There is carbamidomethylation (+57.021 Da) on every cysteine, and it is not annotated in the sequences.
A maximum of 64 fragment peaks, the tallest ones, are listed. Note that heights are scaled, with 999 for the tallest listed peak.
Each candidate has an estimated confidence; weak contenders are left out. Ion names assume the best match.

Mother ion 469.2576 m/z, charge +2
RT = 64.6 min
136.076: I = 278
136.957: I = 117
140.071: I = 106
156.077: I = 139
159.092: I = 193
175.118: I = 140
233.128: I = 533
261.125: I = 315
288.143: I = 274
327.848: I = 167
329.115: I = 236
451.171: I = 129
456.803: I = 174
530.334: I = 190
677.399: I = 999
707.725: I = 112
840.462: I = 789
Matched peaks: y1 +R (175.12); y4 +ELL (530.33); y5 +F (677.40); y6 +Y (840.46); b2 +PY (261.13); a2 (233.13); imm. Y (136.08)
Candidate: PYFELLR (confidence 98%)
Chemical formula: C46H68N10O11; Precursor error: -6.7 ppm; Matched intensity: 66%; Bond coverage: 4 of 6; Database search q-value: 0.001; Protein: DNA, SC012 (AO090012000528, Q2UCM3); Position in protein: 162-168; Species: Aspergillus oryzae; Order not shown by the fragments: E4-L6

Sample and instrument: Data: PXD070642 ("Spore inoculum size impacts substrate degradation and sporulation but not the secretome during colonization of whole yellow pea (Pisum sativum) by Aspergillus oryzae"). Species in the dataset: Lathyrus oleraceus and Aspergillus oryzae RIB40. The sample: material: aqueous extract of colonized pea; time: 7 days; medium: whole yellow pea (solid-state fermentation). Protease for the digest: trypsin. The instrument used was Orbitrap Exploris 480.